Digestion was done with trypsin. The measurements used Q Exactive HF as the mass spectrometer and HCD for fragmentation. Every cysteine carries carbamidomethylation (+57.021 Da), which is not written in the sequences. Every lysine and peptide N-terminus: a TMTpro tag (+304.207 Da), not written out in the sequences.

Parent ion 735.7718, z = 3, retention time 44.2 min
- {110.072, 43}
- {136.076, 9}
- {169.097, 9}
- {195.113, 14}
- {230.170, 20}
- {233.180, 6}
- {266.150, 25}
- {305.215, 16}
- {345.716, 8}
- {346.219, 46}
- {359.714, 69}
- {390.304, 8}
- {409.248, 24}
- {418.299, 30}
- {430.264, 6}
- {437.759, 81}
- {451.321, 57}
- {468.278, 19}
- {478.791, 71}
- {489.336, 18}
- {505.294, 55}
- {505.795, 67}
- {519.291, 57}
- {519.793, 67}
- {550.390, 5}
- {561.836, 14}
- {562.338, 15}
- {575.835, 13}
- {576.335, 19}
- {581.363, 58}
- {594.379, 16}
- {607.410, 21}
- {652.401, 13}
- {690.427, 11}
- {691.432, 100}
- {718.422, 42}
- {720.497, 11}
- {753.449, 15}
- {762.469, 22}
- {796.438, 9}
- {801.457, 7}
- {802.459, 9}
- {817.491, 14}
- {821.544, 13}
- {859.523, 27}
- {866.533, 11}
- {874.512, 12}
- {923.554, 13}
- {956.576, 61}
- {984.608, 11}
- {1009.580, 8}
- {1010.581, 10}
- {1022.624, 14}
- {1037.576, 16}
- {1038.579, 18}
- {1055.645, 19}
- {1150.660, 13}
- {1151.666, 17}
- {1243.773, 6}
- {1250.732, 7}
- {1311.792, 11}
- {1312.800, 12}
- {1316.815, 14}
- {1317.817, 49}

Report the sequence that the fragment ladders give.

The precursor has m/z 735.7718 and charge 3+, which gives a neutral mass of 2204.294 Da.

Reading from the C-terminal end, the y series starts at water plus a proton (19.018):
y1 451.321: +432.303 = K(+304.21)
y2 594.379: +143.058 = E(+14.02)
y3 691.432: +97.053 = P
y4 762.469: +71.037 = A
y5 859.523: +97.054 = P
y6 956.576: +97.053 = P
y7 1055.645: +99.069 = V
What is left from the last y ion to MH+: 1149.66 = a gap that this step does not resolve

Stepping through the b ions from the N-terminus, beginning from a proton (1.007):
b1 468.278: +467.271 = Y with the terminal +304.21
b2 581.363: +113.085 = L/I
b3 718.422: +137.059 = H
b4 817.491: +99.069 = V
b5 874.512: +57.021 = G
b6 1037.576: +163.064 = Y
b7 1150.660: +113.084 = L/I

The peptide that matches is YLHVGYIVPPAPE(me)K, with a calculated mass of 2204.285 Da. Note that the steps do not separate L from I.

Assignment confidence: probable, 90%
Fragment assignments:
- 110.072: imm. H
- 136.076: imm. Y
- 169.097: int. PA
- 195.113: int. PP
- 266.150: int. PPA
- 305.215: cleaved tag
- 346.219: y(3)²⁺
- 359.714: b(3)²⁺
- 409.248: b(4)²⁺
- 430.264: y(5)²⁺
- 437.759: b(5)²⁺
- 451.321: y(1)
- 468.278: b(1)
- 478.791: y(6)²⁺
- 519.291: b(6)²⁺
- 519.793: b(6)²⁺ M+1
- 575.835: b(7)²⁺
- 581.363: b(2)
- 594.379: y(2)
- 690.427: a(3)
- 691.432: y(3)
- 718.422: b(3)
- 762.469: y(4)
- 817.491: b(4)
- 859.523: y(5)
- 874.512: b(5)
- 956.576: y(6)
- 1009.580: a(6)
- 1010.581: a(6) M+1
- 1037.576: b(6)
- 1038.579: b(6) M+1
- 1055.645: y(7)
- 1150.660: b(7)
- 1151.666: b(7) M+1